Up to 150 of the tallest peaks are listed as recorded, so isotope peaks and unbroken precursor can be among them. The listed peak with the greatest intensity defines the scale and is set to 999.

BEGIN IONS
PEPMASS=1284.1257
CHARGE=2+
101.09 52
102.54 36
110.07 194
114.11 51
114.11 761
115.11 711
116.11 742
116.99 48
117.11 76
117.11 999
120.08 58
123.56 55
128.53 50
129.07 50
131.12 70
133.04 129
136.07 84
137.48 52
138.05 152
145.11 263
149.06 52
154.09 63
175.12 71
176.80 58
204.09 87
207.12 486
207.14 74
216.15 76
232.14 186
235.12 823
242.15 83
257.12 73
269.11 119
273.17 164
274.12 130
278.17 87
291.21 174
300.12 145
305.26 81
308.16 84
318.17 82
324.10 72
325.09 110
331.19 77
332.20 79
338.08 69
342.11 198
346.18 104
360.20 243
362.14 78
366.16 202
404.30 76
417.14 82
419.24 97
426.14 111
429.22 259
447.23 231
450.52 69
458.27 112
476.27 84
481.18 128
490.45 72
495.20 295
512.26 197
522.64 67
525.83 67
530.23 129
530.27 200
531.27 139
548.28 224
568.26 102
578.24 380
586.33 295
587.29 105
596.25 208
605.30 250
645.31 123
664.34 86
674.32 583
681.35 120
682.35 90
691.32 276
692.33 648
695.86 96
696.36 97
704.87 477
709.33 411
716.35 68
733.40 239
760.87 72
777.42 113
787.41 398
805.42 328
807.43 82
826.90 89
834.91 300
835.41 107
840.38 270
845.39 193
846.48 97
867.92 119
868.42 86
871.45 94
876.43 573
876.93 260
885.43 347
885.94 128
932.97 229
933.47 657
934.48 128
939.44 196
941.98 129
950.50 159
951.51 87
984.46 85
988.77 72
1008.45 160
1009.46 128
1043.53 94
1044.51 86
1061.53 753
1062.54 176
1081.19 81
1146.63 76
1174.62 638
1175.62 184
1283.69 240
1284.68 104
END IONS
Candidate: [iTRAQ4plex]-SQSTGSLQQLPHMETLMVLC[Carbamidomethyl]Y
Est. probability: 99%
Modified residues: an iTRAQ 4-plex tag on the N-terminus and carbamidomethylation on C20
Calculated mass: 2566.2352 Da
Precursor mass error: +0.7 ppm
Intensity explained: 69%
Backbone bonds with an ion: 15 of 20
Protein: Acrosin-binding protein (Acrbp, Q3V140)
Position in protein: 307-327
Protein's organism: Mus musculus
Peptide ends: one end was not made by the enzyme
Assigned peaks:
- imm. H, 110.07
- reporter ion, 114.11
- reporter ion, 114.11
- reporter ion, 115.11
- reporter ion, 116.11
- reporter ion, 117.11
- reporter ion, 117.11
- imm. C(cam), 133.04
- imm. Y, 136.07
- tag ion, 145.11
- internal-PH-CO, 207.12
- b1, 232.14
- internal-PH, 235.12
- internal-LQ, 242.15
- internal-QQ, 257.12
- internal-HM, 269.11
- internal-LC[Carbamidomethyl], 274.12
- y2-H2O, 324.10
- a2, 332.20
- y2, 342.11
- internal-TLM, 346.18
- b2, 360.20
- internal-PHM, 366.16
- a3, 419.24
- b3-H2O, 429.22
- b3, 447.23
- internal-PHME, 495.20
- b4-H2O, 530.27
- b4-H2O+i, 531.27
- b4, 548.28
- b5-H2O, 587.29
- internal-PHMET, 596.25
- b5, 605.30
- a6, 664.34
- b6-H2O, 674.32
- b6, 692.33
- b12-H2O(2+), 695.86
- b12-NH3(2+), 696.36
- b12(2+), 704.87
- internal-PHMETL, 709.33
- a7, 777.42
- b7-H2O, 787.41
- b7, 805.42
- b14(2+), 834.91
- b14(2+)+i, 835.41
- b15-H2O(2+), 876.43
- b15-H2O(2+)+i, 876.93
- b15(2+), 885.43
- b15(2+)+i, 885.94
- b16-H2O(2+), 932.97
- b8, 933.47
- b8+i, 934.48
- b16(2+), 941.98
- b9-H2O, 1043.53
- b9-NH3, 1044.51
- b9, 1061.53
- b9+i, 1062.54
- a10, 1146.63
- b10, 1174.62
- b10+i, 1175.62

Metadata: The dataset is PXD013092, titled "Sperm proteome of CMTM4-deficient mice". Sample source (organism): Mus musculus. Cmtm4 knockout mice made by CRISPR-Cas9 show male infertility. Sperm proteins from pooled knockout and wild-type mice were compared by iTRAQ-labelled quantitative proteomics. Recorded for this sample: material: sperm; itraq mix: Cmtm4 knockout and wild type. The digestion used trypsin. Data acquired on Q Exactive.